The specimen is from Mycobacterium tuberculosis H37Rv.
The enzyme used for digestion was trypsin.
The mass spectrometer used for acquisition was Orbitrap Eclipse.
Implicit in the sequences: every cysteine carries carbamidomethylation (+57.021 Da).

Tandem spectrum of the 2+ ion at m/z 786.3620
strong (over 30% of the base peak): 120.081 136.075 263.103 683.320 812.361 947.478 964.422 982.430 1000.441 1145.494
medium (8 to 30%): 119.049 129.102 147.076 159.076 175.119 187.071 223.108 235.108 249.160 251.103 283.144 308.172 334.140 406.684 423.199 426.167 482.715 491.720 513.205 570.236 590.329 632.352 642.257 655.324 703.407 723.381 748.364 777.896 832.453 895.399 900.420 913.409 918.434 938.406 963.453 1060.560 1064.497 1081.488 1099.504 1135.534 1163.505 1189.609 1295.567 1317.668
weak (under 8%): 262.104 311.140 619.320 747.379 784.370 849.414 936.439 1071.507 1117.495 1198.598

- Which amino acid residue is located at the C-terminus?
  Arginine, R.

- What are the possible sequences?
  IYCATSEDGLTWR
Reliability: near certain
Alternative assignments: none

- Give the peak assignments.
  y1 175.119
y5 632.352
y6 747.379
y8 963.453
y9 1064.497
y10 1135.534
y11 1295.567
a2 249.160
imm. Y 136.075
Likely interfering peptide: AVHDM(ox)LETSYFDAG, charge 2, m/z 786.34; its peaks: y2 147.076, y3 262.104, b3 308.172, b4 423.199, b5 570.236, b6 683.320, b7 812.361, b8 913.409, b9 1000.441, b10 1163.505